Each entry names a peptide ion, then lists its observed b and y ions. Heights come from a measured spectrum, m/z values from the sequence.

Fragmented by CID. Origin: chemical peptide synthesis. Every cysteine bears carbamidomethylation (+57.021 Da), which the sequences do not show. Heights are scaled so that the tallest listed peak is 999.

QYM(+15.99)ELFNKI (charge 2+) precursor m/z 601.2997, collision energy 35
* 260.197 : 220 y(2)
* 261.158 : 17 y(4)^2
* 292.129 : 66 b(2)
* 317.700 : 6 y(5)^2
* 374.240 : 662 y(3)
* 382.221 : 17 y(6)^2
* 439.165 : 64 b(3)
* 455.739 : 111 y(7)^2
* 521.308 : 999 y(4)
* 535.752 : 654 b(8)^2
* 537.270 : 54 y(8)^2
* 568.207 : 69 b(4)
* 634.392 : 287 y(5)
* 681.291 : 176 b(5)
* 763.435 : 255 y(6)
* 828.360 : 273 b(6)
* 910.470 : 166 y(7)
* 942.403 : 238 b(7)
* 1070.498 : 71 b(8)
* 1073.534 : 19 y(8)

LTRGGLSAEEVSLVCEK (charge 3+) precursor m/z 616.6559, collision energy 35
* 186.124 : 3 b(3)^2
* 215.139 : 7 b(2)
* 243.145 : 4 b(5)^2
* 268.131 : 7 y(4)^2
* 276.155 : 41 y(2)
* 324.673 : 15 y(5)^2
* 343.203 : 8 b(7)^2
* 368.189 : 37 y(6)^2
* 371.240 : 22 b(3)
* 378.722 : 20 b(8)^2
* 417.723 : 90 y(7)^2
* 428.262 : 22 b(4)
* 436.186 : 611 y(3)
* 443.243 : 135 b(9)^2
* 482.244 : 47 y(8)^2
* 485.283 : 55 b(5)
* 507.764 : 474 b(10)^2
* 535.254 : 927 y(4)
* 546.766 : 58 y(9)^2
* 557.299 : 859 b(11)^2
* 582.284 : 102 y(10)^2
* 598.367 : 777 b(6)
* 600.815 : 391 b(12)^2
* 625.800 : 25 y(11)^2
* 648.339 : 896 y(5)
* 657.357 : 526 b(13)^2
* 682.342 : 32 y(12)^2
* 685.399 : 64 b(7)
* 706.891 : 525 b(14)^2
* 710.853 : 22 y(13)^2
* 735.371 : 999 y(6)
* 739.364 : 24 y(14)^2
* 756.436 : 108 b(8)
* 786.906 : 96 b(15)^2
* 817.414 : 45 y(15)^2
* 834.439 : 228 y(7)
* 851.427 : 198 b(16)^2
* 867.938 : 41 y(16)^2
* 885.479 : 72 b(9)
* 963.482 : 89 y(8)
* 1014.521 : 127 b(10)
* 1092.524 : 19 y(9)
* 1113.590 : 21 b(11)
* 1163.561 : 2 y(10)
* 1200.622 : 20 b(12)
* 1250.593 : 1 y(11)
* 1313.706 : 3 b(13)
* 1363.677 : 1 y(12)

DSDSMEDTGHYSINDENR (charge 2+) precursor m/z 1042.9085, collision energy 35
* 289.162 : 5 y(2)
* 318.093 : 5 b(3)
* 405.125 : 17 b(4)
* 418.204 : 200 y(3)
* 533.231 : 82 y(4)
* 536.166 : 29 b(5)
* 538.185 : 1 b(10)^2
* 574.260 : 47 y(9)^2
* 602.771 : 12 y(10)^2
* 647.274 : 415 y(5)
* 653.295 : 120 y(11)^2
* 663.233 : 3 b(12)^2
* 665.208 : 57 b(6)
* 710.808 : 82 y(12)^2
* 719.775 : 2 b(13)^2
* 760.358 : 216 y(6)
* 775.329 : 61 y(13)^2
* 780.235 : 100 b(7)
* 834.310 : 5 b(15)^2
* 840.850 : 71 y(14)^2
* 847.390 : 999 y(7)
* 881.283 : 55 b(8)
* 938.304 : 43 b(9)
* 1010.454 : 857 y(8)
* 1075.363 : 360 b(10)
* 1147.513 : 310 y(9)
* 1204.534 : 514 y(10)
* 1238.427 : 533 b(11)
* 1305.582 : 765 y(11)
* 1325.459 : 142 b(12)
* 1420.609 : 426 y(12)
* 1438.543 : 152 b(13)
* 1549.651 : 126 y(13)
* 1552.586 : 97 b(14)
* 1667.613 : 236 b(15)
* 1680.692 : 15 y(14)
* 1767.724 : 4 y(15)
* 1796.655 : 101 b(16)
* 1882.751 : 4 y(16)
* 1910.698 : 43 b(17)

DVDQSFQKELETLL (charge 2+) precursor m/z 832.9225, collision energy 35
* 245.186 : 10 y(2)
* 330.130 : 6 b(3)
* 346.234 : 25 y(3)
* 423.253 : 1 y(7)^2
* 458.188 : 16 b(4)
* 475.276 : 28 y(4)
* 487.282 : 1 y(8)^2
* 539.246 : 7 b(9)^2
* 545.220 : 19 b(5)
* 560.816 : 1 y(9)^2
* 588.360 : 17 y(5)
* 595.788 : 59 b(10)^2
* 604.332 : 6 y(10)^2
* 660.309 : 127 b(11)^2
* 668.361 : 6 y(11)^2
* 710.833 : 999 b(12)^2
* 725.875 : 6 y(12)^2
* 767.375 : 643 b(13)^2
* 775.409 : 35 y(13)^2
* 820.347 : 38 b(7)
* 845.498 : 24 y(7)
* 948.442 : 34 b(8)
* 973.556 : 13 y(8)
* 1077.485 : 49 b(9)
* 1120.625 : 13 y(9)
* 1190.569 : 99 b(10)
* 1207.657 : 8 y(10)
* 1319.611 : 103 b(11)
* 1335.715 : 1 y(11)
* 1420.659 : 53 b(12)
* 1533.743 : 2 b(13)

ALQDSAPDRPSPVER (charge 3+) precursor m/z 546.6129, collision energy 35
* 175.119 : 2 y(1)
* 185.128 : 106 b(2)
* 202.119 : 1 y(3)^2
* 250.645 : 3 y(4)^2
* 294.161 : 1 y(5)^2
* 304.162 : 2 y(2)
* 313.187 : 74 b(3)
* 342.687 : 6 y(6)^2
* 403.230 : 1 y(3)
* 420.738 : 25 y(7)^2
* 428.214 : 60 b(4)
* 477.736 : 12 b(9)^2
* 478.251 : 22 y(8)^2
* 500.283 : 14 y(4)
* 515.246 : 75 b(5)
* 526.778 : 570 y(9)^2
* 562.296 : 255 y(10)^2
* 569.778 : 24 b(11)^2
* 586.283 : 84 b(6)
* 587.315 : 20 y(5)
* 605.812 : 311 y(11)^2
* 618.304 : 1 b(12)^2
* 663.326 : 706 y(12)^2
* 683.336 : 4 b(7)
* 684.367 : 19 y(6)
* 727.355 : 999 y(13)^2
* 783.897 : 5 y(14)^2
* 798.363 : 8 b(8)
* 840.469 : 3 y(7)
* 954.464 : 5 b(9)
* 955.496 : 2 y(8)
* 1138.549 : 2 b(11)
* 1334.670 : 1 b(13)